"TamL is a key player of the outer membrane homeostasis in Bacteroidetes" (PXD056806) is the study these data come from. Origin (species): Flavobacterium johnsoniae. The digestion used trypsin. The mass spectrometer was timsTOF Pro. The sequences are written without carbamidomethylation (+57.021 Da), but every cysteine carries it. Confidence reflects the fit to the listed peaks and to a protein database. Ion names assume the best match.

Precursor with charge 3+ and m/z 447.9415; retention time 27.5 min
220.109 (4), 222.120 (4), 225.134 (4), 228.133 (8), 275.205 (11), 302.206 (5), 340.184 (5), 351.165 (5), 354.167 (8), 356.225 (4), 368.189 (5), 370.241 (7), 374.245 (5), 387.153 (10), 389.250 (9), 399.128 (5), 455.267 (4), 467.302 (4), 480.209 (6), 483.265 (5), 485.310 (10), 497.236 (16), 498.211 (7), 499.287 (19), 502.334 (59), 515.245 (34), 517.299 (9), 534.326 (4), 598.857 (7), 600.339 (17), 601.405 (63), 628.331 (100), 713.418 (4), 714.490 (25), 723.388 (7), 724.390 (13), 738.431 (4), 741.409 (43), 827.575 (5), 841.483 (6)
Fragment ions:
275.205  y2 +KK
389.250  y3 +N
502.334  y4 +L
601.405  y5 +V
714.490  y6 +L
827.575  y7 +L
515.245  b4
628.331  b5 +L
741.409  b6 +L
485.310  y4-NH3
534.326  y9-H2O++
598.857  y10-NH3++
368.189  b3-H2O
497.236  b4-H2O
498.211  b4-NH3
724.390  b6-NH3
713.418  a6
228.133  internal LN
387.153  internal QEE
ID: KQEELLVLNKK, probability 99%
Mods: none
Formula: C60H108N16O18
Calculated mass: 1340.8028 Da
Share of listed intensity explained: 76%
Cleavages seen: 6 of 10
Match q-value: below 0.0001
From protein: Outer membrane protein TolC (SAMN05444388_101684, A0A1M5H402)
Residues: 263-273
Order taken from the database: K1-E4